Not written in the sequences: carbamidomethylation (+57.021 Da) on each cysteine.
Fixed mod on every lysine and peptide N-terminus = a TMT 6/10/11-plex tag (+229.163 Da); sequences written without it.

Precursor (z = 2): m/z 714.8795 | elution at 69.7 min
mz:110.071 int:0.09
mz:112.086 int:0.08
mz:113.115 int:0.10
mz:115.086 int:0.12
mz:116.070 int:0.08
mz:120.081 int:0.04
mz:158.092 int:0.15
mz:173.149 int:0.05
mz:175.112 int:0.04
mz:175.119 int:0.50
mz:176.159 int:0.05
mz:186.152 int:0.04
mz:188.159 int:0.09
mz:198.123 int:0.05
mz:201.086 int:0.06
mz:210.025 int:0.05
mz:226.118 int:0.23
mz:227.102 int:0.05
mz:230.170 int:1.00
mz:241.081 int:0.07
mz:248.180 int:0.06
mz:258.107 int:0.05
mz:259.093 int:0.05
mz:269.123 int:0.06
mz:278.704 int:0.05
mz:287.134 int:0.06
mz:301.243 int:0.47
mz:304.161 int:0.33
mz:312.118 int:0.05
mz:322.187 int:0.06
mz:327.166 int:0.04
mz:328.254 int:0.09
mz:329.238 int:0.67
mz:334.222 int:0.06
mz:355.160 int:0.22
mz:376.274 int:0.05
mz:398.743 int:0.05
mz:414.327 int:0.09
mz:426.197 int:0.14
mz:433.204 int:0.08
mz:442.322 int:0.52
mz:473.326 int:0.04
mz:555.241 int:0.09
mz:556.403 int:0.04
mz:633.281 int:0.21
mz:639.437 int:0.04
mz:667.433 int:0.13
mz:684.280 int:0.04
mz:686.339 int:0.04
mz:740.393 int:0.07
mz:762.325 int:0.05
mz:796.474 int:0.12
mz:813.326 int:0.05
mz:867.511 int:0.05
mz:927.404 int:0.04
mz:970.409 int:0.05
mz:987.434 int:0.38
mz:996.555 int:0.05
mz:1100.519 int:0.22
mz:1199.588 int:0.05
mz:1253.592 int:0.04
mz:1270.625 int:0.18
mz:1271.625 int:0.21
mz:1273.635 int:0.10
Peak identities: 112.09 R-17 immonium, 158.09 y1-17, 175.12 y1, 198.12 int(PQ-28), 201.09 int(EA), 226.12 int(PQ), 230.17 whole tag, 241.08 int(EE-18), 258.11 int(QE), 259.09 int(EE), 287.13 y2-17, 301.24 a1, 304.16 y2, 329.24 b1, 355.16 int(PQE), 414.33 a2, 426.20 int(PQEA), 433.20 y3, 442.32 b2, 555.24 int(PQEAE), 633.28 y5, 639.44 a4, 667.43 b4, 684.28 int(PQEAEE), 762.33 y6, 796.47 b5, 867.51 b6, 970.41 y8-17, 987.43 y8, 996.56 b7, 1100.52 y9
Interpretation: VLPQEAEEER (confidence 99%)
Chemical formula: C58[13C]4H102N15[15N]O22; Mass error: -1.0 ppm; Intensity explained: 74%; Cleavages seen: 8 of 9; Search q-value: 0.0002; Measured neutral mass: 1427.744 Da

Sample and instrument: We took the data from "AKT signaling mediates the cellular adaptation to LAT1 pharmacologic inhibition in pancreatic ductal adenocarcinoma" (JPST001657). Sampled organism(s): Homo sapiens. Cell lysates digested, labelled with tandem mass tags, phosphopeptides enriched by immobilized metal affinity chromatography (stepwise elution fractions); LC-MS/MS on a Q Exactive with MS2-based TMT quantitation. Experimental condition: strain: MIA PaCa-2; material: cells. Proteins were digested with trypsin. The experiment used Q Exactive as its mass spectrometer.